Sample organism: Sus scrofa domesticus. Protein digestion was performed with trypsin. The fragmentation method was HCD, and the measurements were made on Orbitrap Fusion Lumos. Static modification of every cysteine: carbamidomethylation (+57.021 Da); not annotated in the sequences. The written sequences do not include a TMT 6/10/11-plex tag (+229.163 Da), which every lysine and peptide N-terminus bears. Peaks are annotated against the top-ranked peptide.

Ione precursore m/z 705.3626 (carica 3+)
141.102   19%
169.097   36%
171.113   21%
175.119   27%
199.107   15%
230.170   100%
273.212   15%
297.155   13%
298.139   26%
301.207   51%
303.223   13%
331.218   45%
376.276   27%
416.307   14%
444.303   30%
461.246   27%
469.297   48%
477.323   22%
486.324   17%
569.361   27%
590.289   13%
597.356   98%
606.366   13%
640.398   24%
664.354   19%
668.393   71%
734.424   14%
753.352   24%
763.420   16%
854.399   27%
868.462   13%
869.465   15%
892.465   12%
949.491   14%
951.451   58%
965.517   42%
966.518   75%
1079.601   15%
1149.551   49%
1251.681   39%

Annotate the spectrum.
175.119: y1, 461.246: y4, 590.289: y5, 753.352: y6, 854.399: y7, 951.451: y8, 1149.551: y10, 301.207: b1, 469.297: b3, 597.356: b4, 668.393: b5, 965.517: b8, 273.212: a1, 569.361: a4, 640.398: a5, 141.102: int PA-CO, 169.097: int PA, 171.113: int PT-CO, 199.107: int PT, 297.155: int PAQ, 298.139: int PAE, 230.170: intact tag

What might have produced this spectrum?
APAQAPAEPTPTYETGQR (99%)

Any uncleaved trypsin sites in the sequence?
None present.